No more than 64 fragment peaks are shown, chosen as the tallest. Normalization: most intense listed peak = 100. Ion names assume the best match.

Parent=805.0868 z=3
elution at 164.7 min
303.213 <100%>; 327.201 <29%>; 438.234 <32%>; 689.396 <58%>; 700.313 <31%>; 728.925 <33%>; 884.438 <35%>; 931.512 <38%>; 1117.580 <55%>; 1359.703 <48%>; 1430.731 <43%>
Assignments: y2 +RK 303.213; y6 689.396; y8 +EL 931.512; y10 +DA 1117.580; y12 +EI 1359.703; y13 +A 1430.731
Call: AVPGSITEDIAEIDAELSALDRK
Match confidence: 0.90
Modifications: none
Elemental formula: C103H173N27O39
Calculated monoisotopic mass: 2412.2384 Da
Matched intensity: 68%
Bonds covered: 6 of 22
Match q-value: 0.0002

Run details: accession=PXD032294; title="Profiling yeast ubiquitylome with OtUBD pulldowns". The specimen is from Saccharomyces cerevisiae. The study tests an affinity resin built from a high-affinity ubiquitin-binding domain (OtUBD) for enriching ubiquitylated proteins from budding yeast lysates. One experiment compares OtUBD resin with a control resin under native and denaturing lysis. A second compares OtUBD-enriched ubiquitylomes of wild-type yeast with E3 ligase deletion strains (bre1Δ, pib1Δ) by label-free quantitation. Conditions of this sample: material: whole cell lysate, affinity pulldown eluate; medium: YPD; time: mid-exponential phase. Digestion: trypsin. Acquisition was done on Q Exactive.